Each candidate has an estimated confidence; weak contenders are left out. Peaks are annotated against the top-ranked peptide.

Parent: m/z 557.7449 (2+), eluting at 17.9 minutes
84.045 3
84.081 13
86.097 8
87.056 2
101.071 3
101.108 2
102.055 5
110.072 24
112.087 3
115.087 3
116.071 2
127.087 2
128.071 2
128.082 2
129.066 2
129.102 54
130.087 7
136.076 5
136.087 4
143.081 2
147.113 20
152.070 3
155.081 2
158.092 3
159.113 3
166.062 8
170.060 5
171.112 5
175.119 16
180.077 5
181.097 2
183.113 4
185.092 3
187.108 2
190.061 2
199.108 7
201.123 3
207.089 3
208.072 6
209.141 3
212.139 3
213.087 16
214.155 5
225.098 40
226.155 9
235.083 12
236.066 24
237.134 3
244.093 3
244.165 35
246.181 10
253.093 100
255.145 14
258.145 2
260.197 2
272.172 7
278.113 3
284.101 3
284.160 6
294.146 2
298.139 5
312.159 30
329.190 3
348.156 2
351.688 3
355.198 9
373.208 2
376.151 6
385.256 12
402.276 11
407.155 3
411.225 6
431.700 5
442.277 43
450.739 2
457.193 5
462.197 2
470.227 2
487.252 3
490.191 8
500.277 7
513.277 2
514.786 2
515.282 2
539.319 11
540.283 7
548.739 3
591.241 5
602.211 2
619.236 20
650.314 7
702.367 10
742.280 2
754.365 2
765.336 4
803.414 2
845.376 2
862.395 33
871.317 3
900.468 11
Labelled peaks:
y1: 147.113
y2: 244.165
y3: 373.208
y4: 487.252
y5: 650.314
y6: 765.336
y7: 862.395
y7(2+): 431.700
b2: 253.093
b6: 742.280
b7: 871.317
y1-H2O: 129.102
y1-NH3: 130.087
y2-H2O: 226.155
y3-H2O: 355.198
y4-NH3: 470.227
y7-NH3: 845.376
b2-H2O: 235.083
a2: 225.098
precursor-H2O(2+): 548.739
internal PDY: 376.151
internal YNE: 407.155
internal PDYN: 490.191
internal PDYNE: 619.236
E-H2O immonium: 84.045
K-NH3 immonium: 84.081
N immonium: 87.056
K immonium: 101.108
E immonium: 102.055
H immonium: 110.072
Y immonium: 136.076
Best match: DHPDYNEPK, 99%
Modified residues: none; Formula: C48H67N13O18; Monoisotopic mass: 1113.4727 Da; Error: +2.3 ppm; Matched intensity: 52%; Backbone bonds with an ion: 7 of 8; Neutral mass: 1113.475 Da

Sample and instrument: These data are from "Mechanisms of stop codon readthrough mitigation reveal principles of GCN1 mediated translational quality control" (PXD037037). Species in the dataset: Caenorhabditis elegans and Homo sapiens. The digest was prepared with trypsin. Setup: Q Exactive HF, HCD.